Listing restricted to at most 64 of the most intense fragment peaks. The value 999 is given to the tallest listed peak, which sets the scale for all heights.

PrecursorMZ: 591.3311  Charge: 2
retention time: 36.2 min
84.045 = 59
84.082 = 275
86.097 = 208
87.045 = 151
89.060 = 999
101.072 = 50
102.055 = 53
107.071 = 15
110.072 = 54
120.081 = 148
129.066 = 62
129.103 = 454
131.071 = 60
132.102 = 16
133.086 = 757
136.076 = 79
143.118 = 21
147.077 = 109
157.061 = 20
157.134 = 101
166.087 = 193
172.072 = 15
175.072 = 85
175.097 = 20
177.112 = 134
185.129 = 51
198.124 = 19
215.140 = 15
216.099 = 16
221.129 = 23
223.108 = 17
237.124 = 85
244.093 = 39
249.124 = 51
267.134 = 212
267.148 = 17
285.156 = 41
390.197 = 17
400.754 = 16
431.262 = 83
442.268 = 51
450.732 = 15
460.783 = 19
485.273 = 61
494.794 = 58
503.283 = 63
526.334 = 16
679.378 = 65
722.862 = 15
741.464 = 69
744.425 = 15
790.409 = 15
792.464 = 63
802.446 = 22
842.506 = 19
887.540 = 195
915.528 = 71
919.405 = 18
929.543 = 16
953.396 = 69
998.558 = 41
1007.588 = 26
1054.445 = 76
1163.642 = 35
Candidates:
1. SSSKLKNGLTF | 99%
Modifications: none | Elemental formula: C52H88N14O17 | Bond coverage: 7 of 10 | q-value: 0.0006 | Precursor neutral mass: 1180.648 Da | Residues the ladder does not order: K6-G8
Fragment ions:
84.082	immonium K-NH3
86.097	immonium L/I
120.081	immonium F
147.077	a2
157.061	b2-H2O
166.087	y1
175.072	b2
244.093	b3-H2O
249.124	y2-H2O
267.134	y2
285.156	int(NGL)
390.197	b4
460.783	y8^2+
485.273	b5-H2O
503.283	b5
679.378	y6
792.464	y7
802.446	b8
915.528	b9
998.558	b10-H2O
1007.588	y9

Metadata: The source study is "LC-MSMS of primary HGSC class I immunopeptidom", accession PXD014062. Taxonomy: Homo sapiens. Peptides analyzed as is, no protease digest. MS used: Q Exactive HF.